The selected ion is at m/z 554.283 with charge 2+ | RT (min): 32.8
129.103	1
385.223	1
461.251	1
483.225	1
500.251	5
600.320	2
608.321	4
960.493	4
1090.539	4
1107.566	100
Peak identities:
500.251,b4
608.321,y5
483.225,b4-NH3
385.223,b3
Best match: RLDDQRASF
Confidence: 0.90
Other candidates: none close
PTMs: none | Chemical formula: C46H74N16O16 | Intensity explained: 10% | Backbone bonds with an ion: 2 of 8 | Protein match: G-protein-signaling modulator 2 (GPSM2, P81274) | Measured neutral mass: 1106.551 Da | Order not fixed by the main ion series: R1-D3, Q5-F9

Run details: Sample species: Homo sapiens. The sample: run type: fraction series; strain: SK-N-MC expressing HLA-A*02:01; material: cells; health: Ewing sarcoma; treatment: untreated; extract: HLA class I peptides (bb7.2 immunoprecipitation); fraction: 4. No enzymatic digestion preceded the measurement of these peptides. Instrument used: Orbitrap Fusion.